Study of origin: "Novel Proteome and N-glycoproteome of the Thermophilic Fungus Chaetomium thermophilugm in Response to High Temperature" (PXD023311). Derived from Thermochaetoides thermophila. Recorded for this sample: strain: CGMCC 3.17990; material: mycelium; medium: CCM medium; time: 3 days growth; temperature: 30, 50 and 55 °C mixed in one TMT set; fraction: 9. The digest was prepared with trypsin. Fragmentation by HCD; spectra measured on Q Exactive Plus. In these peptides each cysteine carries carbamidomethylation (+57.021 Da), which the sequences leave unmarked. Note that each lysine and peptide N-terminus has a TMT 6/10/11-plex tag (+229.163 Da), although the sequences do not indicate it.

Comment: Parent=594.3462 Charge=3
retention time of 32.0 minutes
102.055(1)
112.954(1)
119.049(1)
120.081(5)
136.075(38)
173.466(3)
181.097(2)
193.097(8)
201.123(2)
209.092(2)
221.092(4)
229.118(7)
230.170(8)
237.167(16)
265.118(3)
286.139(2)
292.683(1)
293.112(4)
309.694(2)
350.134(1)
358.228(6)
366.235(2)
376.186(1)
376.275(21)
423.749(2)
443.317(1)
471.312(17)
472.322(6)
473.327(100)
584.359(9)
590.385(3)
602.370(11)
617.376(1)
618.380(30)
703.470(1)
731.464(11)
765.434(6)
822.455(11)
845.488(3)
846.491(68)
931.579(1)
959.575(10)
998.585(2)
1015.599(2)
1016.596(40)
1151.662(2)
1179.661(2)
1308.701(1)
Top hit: QLFIDLGYEPK [99%]
PTMs: only the fixed ones
Molecular formula: C79[13C]8H135N15[15N]2O22
Explained intensity: 95%
Bonds covered: 10 of 10
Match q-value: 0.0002
Source protein: Guanine nucleotide exchange factor synembryn-like protein (CTHT_0058870, G0SCZ0)
Matched peaks: Imm-E at 102.055, Imm-F at 120.081, Imm-Y at 136.075, GY-CO internal at 193.097, ID-CO internal at 201.123, GY internal at 221.092, ID internal at 229.118, whole tag at 230.170, y2(2+) at 237.167, YE-CO internal at 265.118, DLG internal at 286.139, y3-H2O(2+) at 292.683, YE internal at 293.112, GYE internal at 350.134, b1 at 358.228, FID internal at 376.186, y1 at 376.275, a2 at 443.317, b2 at 471.312, y2 at 473.327, y3-H2O at 584.359, a3 at 590.385, y3 at 602.370, b3 at 618.380, a4 at 703.470, b4 at 731.464, y4 at 765.434, y5 at 822.455, b5 at 846.491, a6 at 931.579, b6 at 959.575, b7-H2O at 998.585, b7 at 1016.596, a8 at 1151.662, b8 at 1179.661, b9 at 1308.701